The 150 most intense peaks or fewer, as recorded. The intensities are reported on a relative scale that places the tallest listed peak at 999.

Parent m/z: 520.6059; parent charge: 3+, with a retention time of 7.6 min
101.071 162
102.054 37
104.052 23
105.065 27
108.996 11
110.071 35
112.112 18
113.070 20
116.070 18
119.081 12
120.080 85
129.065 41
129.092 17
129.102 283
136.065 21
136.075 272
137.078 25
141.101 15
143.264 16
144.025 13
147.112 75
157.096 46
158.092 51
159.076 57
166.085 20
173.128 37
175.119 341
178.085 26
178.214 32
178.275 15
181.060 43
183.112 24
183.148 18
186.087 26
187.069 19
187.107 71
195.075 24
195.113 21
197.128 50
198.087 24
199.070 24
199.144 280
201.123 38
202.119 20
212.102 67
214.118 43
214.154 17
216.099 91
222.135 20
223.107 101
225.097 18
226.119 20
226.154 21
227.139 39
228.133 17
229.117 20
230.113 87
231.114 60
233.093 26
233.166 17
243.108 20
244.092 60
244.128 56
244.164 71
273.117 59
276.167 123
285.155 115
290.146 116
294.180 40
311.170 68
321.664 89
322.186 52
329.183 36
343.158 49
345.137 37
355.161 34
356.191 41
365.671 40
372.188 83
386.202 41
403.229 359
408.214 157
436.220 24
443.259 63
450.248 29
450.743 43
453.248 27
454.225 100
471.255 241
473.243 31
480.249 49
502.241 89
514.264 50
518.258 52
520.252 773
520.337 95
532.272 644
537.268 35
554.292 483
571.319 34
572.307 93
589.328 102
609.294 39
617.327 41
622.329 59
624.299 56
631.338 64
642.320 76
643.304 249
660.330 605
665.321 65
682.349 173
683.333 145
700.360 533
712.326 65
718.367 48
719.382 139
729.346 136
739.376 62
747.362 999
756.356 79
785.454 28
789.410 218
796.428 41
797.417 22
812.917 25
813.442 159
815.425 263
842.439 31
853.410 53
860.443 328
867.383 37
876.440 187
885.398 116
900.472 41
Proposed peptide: KDQVTQLSQELDR [0.99]
Calculated mass: 1558.7951 Da | Matched intensity: 57% | Cleavages seen: 11 of 12 | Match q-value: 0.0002 | Measured neutral mass: 1558.796 Da
Ion assignments:
| m/z | ion |
|---|---|
| 101.07 | imm Q |
| 102.05 | imm E |
| 158.09 | y1-NH3 |
| 173.13 | internal VT-CO |
| 175.12 | y1 |
| 178.09 | b3-NH3²⁺ |
| 183.11 | internal VT-H2O |
| 198.09 | internal SQ-H2O |
| 201.12 | internal VT |
| 202.12 | y3²⁺ |
| 212.10 | internal TQ-H2O |
| 216.10 | internal SQ |
| 226.12 | b2-H2O |
| 228.13 | internal QV |
| 229.12 | internal LD |
| 230.11 | internal TQ |
| 244.09 | internal DQ |
| 244.13 | b2 |
| 273.12 | y2-NH3 |
| 290.15 | y2 |
| 311.17 | internal QVT-H2O |
| 321.66 | y5-H2O²⁺ |
| 329.18 | internal QVT |
| 343.16 | internal DQV |
| 345.14 | internal SQE |
| 355.16 | b3-NH3 |
| 365.67 | y6-NH3²⁺ |
| 372.19 | b3 |
| 386.20 | y3-NH3 |
| 403.23 | y3 |
| 443.26 | a4 |
| 450.74 | b8²⁺ |
| 453.25 | b4-H2O |
| 454.23 | b4-NH3 |
| 471.26 | b4 |
| 514.26 | y4-H2O |
| 532.27 | y4 |
| 554.29 | b5-H2O |
| 572.31 | b5 |
| 642.32 | y5-H2O |
| 643.30 | y5-NH3 |
| 660.33 | y5 |
| 682.35 | b6-H2O |
| 683.33 | b6-NH3 |
| 700.36 | b6 |
| 729.35 | y6-H2O |
| 747.36 | y6 |
| 785.45 | a7 |
| 796.43 | b7-NH3 |
| 813.44 | b7 |
| 842.44 | y7-H2O |
| 860.44 | y7 |
| 900.47 | b8 |

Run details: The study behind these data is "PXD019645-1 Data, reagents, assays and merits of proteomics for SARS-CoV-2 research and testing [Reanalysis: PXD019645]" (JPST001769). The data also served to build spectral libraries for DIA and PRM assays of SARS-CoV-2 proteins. Digestion: trypsin. Data were collected on Orbitrap Fusion Lumos.